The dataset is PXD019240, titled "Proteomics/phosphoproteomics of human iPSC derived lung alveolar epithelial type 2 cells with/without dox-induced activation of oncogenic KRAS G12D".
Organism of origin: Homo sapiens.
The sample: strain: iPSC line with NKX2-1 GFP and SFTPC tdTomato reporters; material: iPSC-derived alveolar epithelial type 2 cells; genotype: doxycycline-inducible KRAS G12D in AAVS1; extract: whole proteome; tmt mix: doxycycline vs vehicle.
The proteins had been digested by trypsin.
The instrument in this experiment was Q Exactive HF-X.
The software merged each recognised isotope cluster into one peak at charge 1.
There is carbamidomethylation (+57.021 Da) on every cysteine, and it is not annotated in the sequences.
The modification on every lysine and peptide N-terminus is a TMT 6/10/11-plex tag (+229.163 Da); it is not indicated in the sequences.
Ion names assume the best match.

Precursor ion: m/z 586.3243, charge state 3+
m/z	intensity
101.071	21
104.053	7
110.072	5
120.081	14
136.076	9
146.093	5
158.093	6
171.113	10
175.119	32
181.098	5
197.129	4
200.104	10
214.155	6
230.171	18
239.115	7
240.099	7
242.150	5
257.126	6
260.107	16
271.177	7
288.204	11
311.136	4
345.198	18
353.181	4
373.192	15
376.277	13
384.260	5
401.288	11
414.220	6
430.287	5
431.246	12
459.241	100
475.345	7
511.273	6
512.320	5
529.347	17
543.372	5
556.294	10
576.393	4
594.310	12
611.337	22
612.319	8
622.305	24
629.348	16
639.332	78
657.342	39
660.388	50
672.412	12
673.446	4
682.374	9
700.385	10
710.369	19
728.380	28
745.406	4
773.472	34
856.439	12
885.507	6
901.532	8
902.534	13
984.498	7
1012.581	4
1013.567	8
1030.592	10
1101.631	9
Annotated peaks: y1 at 175.119, y2 at 288.204, y3 at 401.288, y4 at 529.347, y5 at 660.388, y6 at 773.472, y7 at 901.532, b1 at 345.198, b2 at 459.241, b3 at 556.294, b4 at 657.342, b5 at 728.380, b6 at 856.439, b7 at 984.498, y1-NH3 at 158.093, y2-NH3 at 271.177, y3-NH3 at 384.260, y4-NH3 at 512.320, b4-H2O at 639.332, b5-H2O at 710.369, a2 at 431.246, a4 at 629.348, a5 at 700.385, int. AQ at 200.104, int. QI-CO at 214.155, int. QI at 242.150, int. QQ at 257.126, int. MQ at 260.107, int. QIM at 373.192, imm. Q at 101.071, imm. M at 104.053, cleaved tag at 230.171
Plausible peptides: {"DNPTAQQIMQLLR": "very strong, 99%"}
Monoisotopic mass: 1755.9504 Da | Explained intensity: 71% | Bonds covered: 12 of 12 | From protein: Golgin subfamily A member 2 (GOLGA2, Q08379) | Residues: 956-968 | Organism: Homo sapiens | Measured neutral mass: 1755.951 Da | Order not shown by the fragments: none